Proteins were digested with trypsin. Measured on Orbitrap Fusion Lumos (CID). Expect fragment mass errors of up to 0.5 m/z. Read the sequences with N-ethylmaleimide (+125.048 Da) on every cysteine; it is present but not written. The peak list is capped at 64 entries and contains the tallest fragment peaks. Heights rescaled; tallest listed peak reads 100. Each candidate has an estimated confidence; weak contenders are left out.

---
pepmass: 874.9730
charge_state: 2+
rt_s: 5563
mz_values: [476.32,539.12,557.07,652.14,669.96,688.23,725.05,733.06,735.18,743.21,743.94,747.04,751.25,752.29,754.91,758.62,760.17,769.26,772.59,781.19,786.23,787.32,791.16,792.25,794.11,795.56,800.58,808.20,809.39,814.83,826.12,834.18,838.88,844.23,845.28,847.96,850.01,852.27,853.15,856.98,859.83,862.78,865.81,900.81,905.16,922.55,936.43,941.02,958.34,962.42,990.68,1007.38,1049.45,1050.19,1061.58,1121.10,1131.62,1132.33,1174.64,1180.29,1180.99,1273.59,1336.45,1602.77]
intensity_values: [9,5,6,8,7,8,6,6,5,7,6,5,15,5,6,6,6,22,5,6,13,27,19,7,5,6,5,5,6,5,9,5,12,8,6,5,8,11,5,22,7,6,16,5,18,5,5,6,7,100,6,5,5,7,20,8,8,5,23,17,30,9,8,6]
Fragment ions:
791.16: y7
905.16: y8 +N
962.42: y9 +G
1061.58: y10 +V
1174.64: y11 +L
688.23: b7
787.32: b8 +V
844.23: b9 +G
958.34: b10 +N
1602.77: b16
557.07: b6-H2O
769.26: b8-H2O
476.32: y4 or b5
1273.59: y12 or b13
865.81: precursor-H2O 2+
792.25: y7 iso1
Assignment: STLSSVLVGNPAFEVTK (99%)
Formula: C78H129N19O26
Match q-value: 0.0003
Order not fixed by the main ion series: S1-V6, P11-T16